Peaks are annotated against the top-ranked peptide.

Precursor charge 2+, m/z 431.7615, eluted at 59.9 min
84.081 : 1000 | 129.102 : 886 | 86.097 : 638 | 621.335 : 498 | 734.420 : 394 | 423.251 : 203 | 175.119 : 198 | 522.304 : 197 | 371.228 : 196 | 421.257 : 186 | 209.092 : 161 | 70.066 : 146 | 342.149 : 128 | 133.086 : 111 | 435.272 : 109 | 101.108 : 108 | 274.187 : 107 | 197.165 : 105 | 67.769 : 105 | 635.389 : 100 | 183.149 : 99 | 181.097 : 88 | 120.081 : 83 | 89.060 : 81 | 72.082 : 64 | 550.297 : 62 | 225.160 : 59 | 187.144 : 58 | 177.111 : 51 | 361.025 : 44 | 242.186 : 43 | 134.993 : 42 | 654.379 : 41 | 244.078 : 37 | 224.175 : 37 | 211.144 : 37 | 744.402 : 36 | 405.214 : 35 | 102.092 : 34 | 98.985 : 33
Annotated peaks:
- y1 +R, 175.119
- y3 +FL, 435.272
- y4 +D, 550.297
- y5 +A, 621.335
- y6 +L, 734.420
- b2 +KL, 242.186
- b2-18, 224.175
- b2-17, 225.160
- a1, 101.108
- precursor-17^2+, 423.251
- imm(K-17), 84.081
- imm(L/I), 86.097
- imm(F), 120.081
Match: KLADFLR
Conf.: 0.99
Modifications: none | Elemental formula: C40H67N11O10 | Bond coverage: 5 of 6 | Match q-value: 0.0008 | Protein match: Heat shock protein 90 (WBGene00107635, A0A8R1YC69) | Location: 431-437 | Species: Pristionchus pacificus | Observed mass: 861.508 Da | Order not shown by the fragments: F5-L6

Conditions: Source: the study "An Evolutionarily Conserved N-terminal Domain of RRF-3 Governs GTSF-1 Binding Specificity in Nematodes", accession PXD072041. Organisms in this study: Caenorhabditis briggsae and Pristionchus pacificus. The enzyme used for digestion was trypsin. The peptide ions were fragmented by HCD; the mass spectrometer was Q Exactive Plus.